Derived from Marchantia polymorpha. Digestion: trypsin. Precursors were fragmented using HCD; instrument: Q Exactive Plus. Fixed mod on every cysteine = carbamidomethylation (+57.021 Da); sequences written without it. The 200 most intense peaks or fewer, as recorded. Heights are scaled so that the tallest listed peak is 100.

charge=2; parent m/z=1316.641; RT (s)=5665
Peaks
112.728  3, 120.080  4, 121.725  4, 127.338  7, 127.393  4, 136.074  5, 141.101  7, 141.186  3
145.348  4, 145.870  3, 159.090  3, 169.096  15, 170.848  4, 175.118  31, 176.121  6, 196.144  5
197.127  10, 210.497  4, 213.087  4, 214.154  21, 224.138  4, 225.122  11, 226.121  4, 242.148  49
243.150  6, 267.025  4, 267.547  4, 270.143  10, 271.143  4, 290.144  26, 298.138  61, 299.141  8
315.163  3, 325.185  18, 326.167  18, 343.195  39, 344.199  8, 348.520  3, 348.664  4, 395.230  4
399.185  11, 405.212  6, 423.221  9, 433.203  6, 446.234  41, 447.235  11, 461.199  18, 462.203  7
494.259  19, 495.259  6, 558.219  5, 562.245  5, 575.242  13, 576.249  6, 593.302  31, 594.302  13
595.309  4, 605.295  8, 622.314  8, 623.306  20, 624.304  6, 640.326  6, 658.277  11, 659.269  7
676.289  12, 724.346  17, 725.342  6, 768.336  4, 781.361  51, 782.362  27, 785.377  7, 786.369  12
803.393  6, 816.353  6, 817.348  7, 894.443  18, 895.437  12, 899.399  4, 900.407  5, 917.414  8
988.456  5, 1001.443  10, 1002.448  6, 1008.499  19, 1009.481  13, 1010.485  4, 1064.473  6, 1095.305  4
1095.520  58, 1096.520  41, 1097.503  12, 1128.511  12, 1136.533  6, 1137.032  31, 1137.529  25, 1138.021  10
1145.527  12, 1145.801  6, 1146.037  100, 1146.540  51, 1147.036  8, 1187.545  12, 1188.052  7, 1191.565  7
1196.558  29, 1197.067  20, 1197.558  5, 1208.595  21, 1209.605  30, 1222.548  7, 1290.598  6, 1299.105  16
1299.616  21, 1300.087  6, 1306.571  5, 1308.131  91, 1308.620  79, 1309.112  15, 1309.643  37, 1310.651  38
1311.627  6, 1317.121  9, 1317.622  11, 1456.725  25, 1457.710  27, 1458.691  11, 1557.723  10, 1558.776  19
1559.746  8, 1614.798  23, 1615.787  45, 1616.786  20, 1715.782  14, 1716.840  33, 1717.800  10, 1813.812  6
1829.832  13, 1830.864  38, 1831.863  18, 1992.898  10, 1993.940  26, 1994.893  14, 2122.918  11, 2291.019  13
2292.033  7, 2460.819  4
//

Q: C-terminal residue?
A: R, that is, arginine.

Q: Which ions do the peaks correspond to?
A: y1 at 175.118, y2 at 290.144, y4 at 446.234, y5 at 593.302, y6 at 724.346, y7 at 781.361, y8 at 894.443, y9 at 1008.499, y10 at 1095.520, y11 at 1208.595, y12 at 1309.643, y13 at 1456.725, y15 at 1614.798, y21++ at 1145.527, b2 at 242.148, b3 at 343.195, b6 at 640.326, b7 at 803.393, y11-NH3 at 1191.565, y18-NH3++ at 988.456, y21-H2O++ at 1136.533, y21-NH3++ at 1137.032, y22-NH3++ at 1187.545, b2-H2O at 224.138, b2-NH3 at 225.122, b3-H2O at 325.185, b3-NH3 at 326.167, b4-NH3 at 423.221, b5-NH3 at 494.259, b6-H2O at 622.314, b6-NH3 at 623.306, b7-H2O at 785.377, b7-NH3 at 786.369, b8-NH3 at 900.407, b9-NH3 at 1001.443, b12-NH3 at 1306.571, a2 at 214.154, parent-NH3++ at 1308.131, int(PA-CO) at 141.101, int(PA) at 169.096, int(TPA) at 270.143, int(PAE) at 298.138, int(LSN) at 315.163, int(TPAE) at 399.185, int(PAEY) at 461.199, int(PAEYN) at 575.242, int(PAEYNT) at 676.289, immonium F at 120.080, immonium Y at 136.074, y1 M+1 at 176.121, b2 M+1 at 243.150, int(PAE) M+1 at 299.141, b3 M+1 at 344.199, y4 M+1 at 447.235, int(PAEY) M+1 at 462.203, b5-NH3 M+1 at 495.259, int(PAEYN) M+1 at 576.249, y5 M+1 at 594.302, y5 M+2 at 595.309, b6-NH3 M+1 at 624.304, y7 M+1 at 782.362, b9-NH3 M+1 at 1002.448, y10 M+1 at 1096.520, y21-NH3++ M+1 at 1137.529, y21-NH3++ M+2 at 1138.021, y22-NH3++ M+1 at 1188.052, y11 M+1 at 1209.605, y12 M+1 at 1310.651

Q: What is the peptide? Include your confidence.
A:
1) QLTPAEYNTGTFTLSNLGMFGVDR [99%]